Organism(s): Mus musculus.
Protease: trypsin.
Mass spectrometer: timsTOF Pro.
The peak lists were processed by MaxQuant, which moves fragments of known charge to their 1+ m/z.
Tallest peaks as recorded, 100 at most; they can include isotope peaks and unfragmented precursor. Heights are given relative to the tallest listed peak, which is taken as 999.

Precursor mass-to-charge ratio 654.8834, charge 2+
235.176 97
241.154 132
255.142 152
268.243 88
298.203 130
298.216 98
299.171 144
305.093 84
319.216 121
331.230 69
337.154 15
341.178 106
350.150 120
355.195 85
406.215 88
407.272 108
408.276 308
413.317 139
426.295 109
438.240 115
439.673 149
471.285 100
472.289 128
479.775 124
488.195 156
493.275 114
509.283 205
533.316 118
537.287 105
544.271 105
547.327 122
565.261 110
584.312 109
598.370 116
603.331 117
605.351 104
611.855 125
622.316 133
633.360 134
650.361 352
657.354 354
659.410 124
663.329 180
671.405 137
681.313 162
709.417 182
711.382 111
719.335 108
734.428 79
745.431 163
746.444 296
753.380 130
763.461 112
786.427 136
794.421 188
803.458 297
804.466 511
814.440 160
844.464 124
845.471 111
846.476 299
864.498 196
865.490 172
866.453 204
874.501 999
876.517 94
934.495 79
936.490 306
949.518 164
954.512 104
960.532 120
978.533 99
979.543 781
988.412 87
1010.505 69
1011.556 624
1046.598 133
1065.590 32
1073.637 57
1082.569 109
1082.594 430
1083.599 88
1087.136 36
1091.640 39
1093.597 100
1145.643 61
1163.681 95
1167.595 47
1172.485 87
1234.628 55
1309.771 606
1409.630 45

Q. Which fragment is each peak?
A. 874.501 = y9, 1011.556 = y10, 1082.594 = y11, 650.361 = b7, 846.476 = b9-H2O, 803.458 = y8, 746.444 = y7, 864.498 = b9, 745.431 = b8-H2O, 299.171 = internal NLA, 786.427 = y8-NH3, 659.410 = y6, 960.532 = b10-H2O, 763.461 = b8, 978.533 = b10, 298.216 = b3, 1083.599 = y11 isotope, 331.230 = y3, 1145.643 = b12-NH3, 1091.640 = b11, 1065.590 = y11-NH3

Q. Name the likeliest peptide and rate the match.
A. LIAHAGSLTNLAK
Confidence: high, 99%

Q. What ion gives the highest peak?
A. Ion y9 is the peak at m/z 874.501: the last 9 residues (AGSLTNLAK), charge 1+.

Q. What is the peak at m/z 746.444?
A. m/z 746.444 is labelled y7, which refers to the last 7 residues (SLTNLAK), charge 1+.

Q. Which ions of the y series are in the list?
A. y3, y6, y7, y8, y9, y10 and y11.

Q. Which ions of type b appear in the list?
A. b3, b7, b8, b9, b10 and b11.